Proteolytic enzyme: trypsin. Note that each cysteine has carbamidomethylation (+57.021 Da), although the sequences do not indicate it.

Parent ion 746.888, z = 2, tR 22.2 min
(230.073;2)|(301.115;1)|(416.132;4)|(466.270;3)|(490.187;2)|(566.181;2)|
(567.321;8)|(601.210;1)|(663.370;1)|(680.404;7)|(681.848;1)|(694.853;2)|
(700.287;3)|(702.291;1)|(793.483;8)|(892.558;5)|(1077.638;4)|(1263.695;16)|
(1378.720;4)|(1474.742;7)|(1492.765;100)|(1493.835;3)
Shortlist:
1. NDGEGQVILTYKR: 90%
2. NDGEGQVLLTYKR: 10%
These differ only by I and L, which have the same mass.
Modified residues: none
Calculated monoisotopic mass: 1491.7682 Da
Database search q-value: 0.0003
Measured neutral mass: 1491.761 Da
Annotation, taking the likeliest candidate:
b2 230.073
b4 416.132
y3 466.270
y4 567.321
b6 601.210
y5-NH3 663.370
y5 680.404
b7 700.287
y6 793.483
y7 892.558
y9 1077.638
y11 1263.695
y12 1378.720
p 1492.765